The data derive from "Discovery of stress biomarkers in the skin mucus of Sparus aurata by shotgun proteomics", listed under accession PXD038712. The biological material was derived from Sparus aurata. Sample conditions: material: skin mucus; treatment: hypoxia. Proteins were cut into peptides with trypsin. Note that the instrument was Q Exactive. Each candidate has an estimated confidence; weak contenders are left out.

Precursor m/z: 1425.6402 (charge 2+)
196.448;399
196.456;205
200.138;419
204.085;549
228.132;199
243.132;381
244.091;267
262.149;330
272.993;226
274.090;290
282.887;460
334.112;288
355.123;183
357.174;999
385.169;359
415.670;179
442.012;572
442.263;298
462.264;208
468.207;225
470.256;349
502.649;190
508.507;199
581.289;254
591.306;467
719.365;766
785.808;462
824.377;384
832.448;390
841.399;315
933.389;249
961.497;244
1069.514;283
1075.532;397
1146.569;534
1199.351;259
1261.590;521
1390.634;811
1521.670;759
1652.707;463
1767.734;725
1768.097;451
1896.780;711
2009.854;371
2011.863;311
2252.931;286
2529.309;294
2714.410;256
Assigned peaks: y2 (262.149), y4 (462.264), y5 (591.306), y6 (719.365), y7 (832.448), y8 (961.497), y9 (1075.532), y10 (1146.569), y11 (1261.590), y12 (1390.634), y13 (1521.670), y14 (1652.707), y15 (1767.734), y16 (1896.780), y17 (2009.854), y19 (2252.931), b2 (243.132), b3 (357.174), b4 (470.256), b7 (841.399), b5-NH3 (581.289), b7-NH3 (824.377), a4 (442.263), internal NI-CO (200.138), internal NI (228.132), internal EN (244.091)
Peptide candidates:
* IENIQDQLEDMMEDANEIQESLSR: 99%
Modified residues: none
Chemical formula: C115H188N32O48S2
Cleavages seen: 19 of 23
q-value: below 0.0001
Neutral mass: 2849.266 Da